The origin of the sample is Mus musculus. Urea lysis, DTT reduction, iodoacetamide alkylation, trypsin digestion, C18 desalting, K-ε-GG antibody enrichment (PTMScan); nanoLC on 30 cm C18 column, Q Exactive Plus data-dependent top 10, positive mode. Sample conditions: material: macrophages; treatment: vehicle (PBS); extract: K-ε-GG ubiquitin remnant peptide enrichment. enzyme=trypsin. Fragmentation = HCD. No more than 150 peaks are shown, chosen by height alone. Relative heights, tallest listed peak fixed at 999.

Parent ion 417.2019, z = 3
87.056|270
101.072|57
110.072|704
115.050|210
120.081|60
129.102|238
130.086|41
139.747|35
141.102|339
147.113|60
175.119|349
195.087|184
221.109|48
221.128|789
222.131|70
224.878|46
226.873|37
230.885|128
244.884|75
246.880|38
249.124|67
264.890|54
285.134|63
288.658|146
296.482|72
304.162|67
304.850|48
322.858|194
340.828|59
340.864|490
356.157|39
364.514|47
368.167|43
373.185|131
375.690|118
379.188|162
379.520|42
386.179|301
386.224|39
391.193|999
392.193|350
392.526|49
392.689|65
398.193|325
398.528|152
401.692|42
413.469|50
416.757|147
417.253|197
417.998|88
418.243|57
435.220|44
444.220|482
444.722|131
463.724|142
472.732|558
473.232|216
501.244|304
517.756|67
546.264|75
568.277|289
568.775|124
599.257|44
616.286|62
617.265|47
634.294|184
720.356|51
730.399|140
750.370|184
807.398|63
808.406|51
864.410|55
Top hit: TFHGSSK[GG]SER
Posterior probability: 0.99
PTMs: a diglycine remnant of ubiquitin on K7
Molecular formula: C51H80N18O19
Theoretical neutral mass: 1248.5847 Da
Intensity explained: 41%
Bonds covered: 8 of 9
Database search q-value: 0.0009
From protein: DNA excision repair protein ERCC-6-like (Ercc6l, Q8BHK9)
Species: Mus musculus
Precursor neutral mass: 1248.584 Da
Order taken from the database: T1-F2
Explained peaks:
ion	m/z
imm H	110.072
imm F	120.081
y1	175.119
internal HG	195.087
a2	221.128
a2 isotope	222.131
b2	249.124
internal FH	285.134
y2	304.162
b3-H2O	368.167
y3-H2O	373.185
b3	386.179
y3	391.193
y3 isotope	392.193
y8^2	501.244
b6-H2O	599.257
b6	617.265
y5	720.356
y6	807.398
y6 isotope	808.406
y7	864.410